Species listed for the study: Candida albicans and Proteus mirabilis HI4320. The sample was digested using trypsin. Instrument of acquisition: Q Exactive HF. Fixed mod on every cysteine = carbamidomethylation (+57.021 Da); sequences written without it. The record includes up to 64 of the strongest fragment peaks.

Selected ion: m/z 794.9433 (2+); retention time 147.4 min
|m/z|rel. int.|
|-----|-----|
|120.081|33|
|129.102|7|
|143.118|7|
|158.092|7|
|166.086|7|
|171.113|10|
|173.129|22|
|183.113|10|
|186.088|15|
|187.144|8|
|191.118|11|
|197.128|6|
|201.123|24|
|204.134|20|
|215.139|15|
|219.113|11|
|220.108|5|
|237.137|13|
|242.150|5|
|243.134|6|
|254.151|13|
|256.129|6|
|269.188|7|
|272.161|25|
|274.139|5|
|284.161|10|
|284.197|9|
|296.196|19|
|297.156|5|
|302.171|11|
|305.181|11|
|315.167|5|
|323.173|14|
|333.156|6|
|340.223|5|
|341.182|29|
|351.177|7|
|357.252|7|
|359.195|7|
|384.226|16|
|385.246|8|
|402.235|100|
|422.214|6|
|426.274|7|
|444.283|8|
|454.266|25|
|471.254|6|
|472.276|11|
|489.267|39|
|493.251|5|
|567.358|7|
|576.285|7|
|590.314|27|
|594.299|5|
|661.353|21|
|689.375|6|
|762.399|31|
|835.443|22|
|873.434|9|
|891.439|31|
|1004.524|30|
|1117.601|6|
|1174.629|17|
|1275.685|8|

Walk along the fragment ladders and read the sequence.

Precursor: m/z 794.9433; charge: 2+; neutral mass: 1587.872 Da.

The y ions, taken from the C-terminus, build up from water plus a proton (19.018):
y2 204.134: +185.116 = a gap consistent with G + K
y3 305.181: +101.047 = T
y4 402.235: +97.054 = P
y5 489.267: +87.032 = S
y6 590.314: +101.047 = T
y7 661.353: +71.039 = A
y8 762.399: +101.046 = T
y9 891.439: +129.040 = E
y10 1004.524: +113.085 = L/I
y11 1117.601: +113.077 = L/I
y12 1174.629: +57.028 = G
y13 1275.685: +101.056 = T
Delta (MH+ - last y): 313.19 = an unread stretch

The b-ion series, read from the N-terminus, with a start of 1.007 (one proton):
b2 201.123: +200.116 = a gap consistent with L/I + S, or T + V
b ion 472.276: +271.153 = an unread stretch

Between the cleavages of b 201.123 and y 1275.685, by the precursor mass: 113.08 = L/I

Result: [200.116]LTGLLETATSPT[185.116], incomplete where a mass is shown. Leu and Ile weigh the same, so both are written L.

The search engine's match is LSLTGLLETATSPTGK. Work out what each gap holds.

Gap 200.116 -> LS (200.116)
Gap 185.116 -> GK (185.116)
Its calculated mass is 1587.872 Da, and the precursor gives 1587.872.

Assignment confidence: confident, 99%
Annotated peaks:
y1-H2O 129.102
internal GL-CO 143.118
internal GL 171.113
a2 173.129
b2-H2O 183.113
internal LT-CO 187.144
internal LT-H2O 197.128
b2 201.123
y2 204.134
internal LT 215.139
internal LE 243.134
internal LTG-H2O 254.151
internal PTG 256.129
internal LTG 272.161
internal TAT 274.139
internal SLT-H2O 284.161
internal GLL 284.197
b3-H2O 296.196
internal SLT 302.171
y3 305.181
internal SLTG 359.195
y4-H2O 384.226
internal LTGL 385.246
y4 402.235
a5 444.283
b5-H2O 454.266
y5-H2O 471.254
b5 472.276
y5 489.267
y6 590.314
y7 661.353
y8 762.399
y9-H2O 873.434
y9 891.439
y10 1004.524
y11 1117.601
y12 1174.629
y13 1275.685